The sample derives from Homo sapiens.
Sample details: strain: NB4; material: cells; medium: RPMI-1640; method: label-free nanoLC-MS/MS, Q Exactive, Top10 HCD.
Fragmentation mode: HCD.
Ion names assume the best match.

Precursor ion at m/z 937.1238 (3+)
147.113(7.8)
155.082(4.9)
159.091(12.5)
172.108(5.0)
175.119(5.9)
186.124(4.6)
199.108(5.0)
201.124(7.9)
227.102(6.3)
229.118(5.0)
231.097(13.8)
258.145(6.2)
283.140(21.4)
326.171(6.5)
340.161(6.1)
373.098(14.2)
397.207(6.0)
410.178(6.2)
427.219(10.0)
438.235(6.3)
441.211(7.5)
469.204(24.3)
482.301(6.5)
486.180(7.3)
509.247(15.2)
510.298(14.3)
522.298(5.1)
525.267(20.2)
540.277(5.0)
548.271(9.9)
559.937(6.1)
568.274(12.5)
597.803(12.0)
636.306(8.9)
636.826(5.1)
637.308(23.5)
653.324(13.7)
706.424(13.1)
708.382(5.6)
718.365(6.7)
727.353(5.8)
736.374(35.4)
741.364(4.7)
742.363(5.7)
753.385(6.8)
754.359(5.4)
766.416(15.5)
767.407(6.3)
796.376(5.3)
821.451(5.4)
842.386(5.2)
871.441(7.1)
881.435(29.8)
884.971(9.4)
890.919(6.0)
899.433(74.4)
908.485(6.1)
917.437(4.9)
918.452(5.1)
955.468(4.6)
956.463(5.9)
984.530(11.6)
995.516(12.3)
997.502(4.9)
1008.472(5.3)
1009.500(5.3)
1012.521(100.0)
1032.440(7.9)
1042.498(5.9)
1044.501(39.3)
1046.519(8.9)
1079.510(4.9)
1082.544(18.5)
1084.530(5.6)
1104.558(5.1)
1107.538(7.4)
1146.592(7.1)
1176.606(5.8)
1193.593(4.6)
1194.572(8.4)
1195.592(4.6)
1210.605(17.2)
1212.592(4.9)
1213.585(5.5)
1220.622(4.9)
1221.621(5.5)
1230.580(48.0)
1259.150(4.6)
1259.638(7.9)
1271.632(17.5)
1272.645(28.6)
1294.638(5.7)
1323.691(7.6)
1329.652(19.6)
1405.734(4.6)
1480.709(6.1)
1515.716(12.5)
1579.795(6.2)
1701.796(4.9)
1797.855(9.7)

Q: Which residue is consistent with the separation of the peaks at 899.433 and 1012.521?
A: The gap is 113.088, which matches leucine or isoleucine (L/I), residue mass 113.084.

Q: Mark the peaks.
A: {"y1 +K": 147.113, "y3 +YQ": 438.235, "y4 +S": 525.267, "y5 +Q": 653.324, "y6 +I": 766.416, "y7 +D": 881.435, "y8 +Y": 1044.501, "y9 +W": 1230.580, "y10 +V": 1329.652, "y12 +GE": 1515.716, "y15 +PGQ": 1797.855, "b5": 410.178, "b6 +V": 509.247, "b7 +Q": 637.308, "b8 +V": 736.374, "b9 +Y": 899.433, "b10 +L": 1012.521, "b13 +PGQ": 1294.638, "b15 +GE": 1480.709, "b16 +V": 1579.795, "y2-17": 258.145, "y5-17": 636.306, "y14-17^2+": 842.386, "y15-17^2+": 890.919, "b8-18": 718.365, "b9-18^2+": 441.211, "b18-17^2+": 956.463, "a8": 708.382, "a9": 871.441, "a10": 984.530, "internal PG": 155.082, "internal EV-28": 201.124, "internal EV": 229.118, "internal PGQ": 283.140, "internal PGQG": 340.161, "internal PGQGE": 469.204, "internal PGQGEV": 568.274, "imm. W": 159.091}

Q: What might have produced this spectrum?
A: SGAHGVQVYLPGQGEVWYDIQSYQK
Confidence: 0.99

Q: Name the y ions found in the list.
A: y1, y3, y4, y5, y6, y7, y8, y9, y10, y12 and y15.

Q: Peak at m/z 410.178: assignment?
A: At m/z 410.178 the ion is b5, which denotes the first 5 residues (SGAHG), charge 1+.

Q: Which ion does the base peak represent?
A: The peak at m/z 1012.521 is the ion b10, which here means the first 10 residues (SGAHGVQVYL), charge 1+.

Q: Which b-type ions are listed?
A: b5, b6, b7, b8, b9, b10, b13, b15 and b16.